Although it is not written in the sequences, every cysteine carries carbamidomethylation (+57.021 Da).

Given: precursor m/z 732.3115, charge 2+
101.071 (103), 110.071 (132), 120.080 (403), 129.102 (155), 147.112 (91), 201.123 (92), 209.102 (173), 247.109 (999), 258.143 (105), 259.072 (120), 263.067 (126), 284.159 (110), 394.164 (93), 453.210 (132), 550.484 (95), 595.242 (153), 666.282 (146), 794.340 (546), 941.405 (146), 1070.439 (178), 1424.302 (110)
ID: HAVGDDAQFEM[Oxidation]DI - almost certain
Formula: C61H90N16O24S
Share of listed intensity explained: 52%
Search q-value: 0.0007
Neutral mass: 1462.608 Da
Residues the ladder does not order: H1-A2, V3-D6, M11-I13
Peak assignments:
  394.16 y3
  209.10 b2
  595.24 b6
  666.28 b7
  794.34 b8
  941.41 b9
  1070.44 b10
  263.07 int(M[Oxidation]D)
  101.07 immonium Q
  110.07 immonium H
  120.08 immonium F

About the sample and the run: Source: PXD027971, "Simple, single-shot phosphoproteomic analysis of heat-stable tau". The study's record names Macaca mulatta and Rattus norvegicus. Protease used: trypsin. Data acquired on Q Exactive.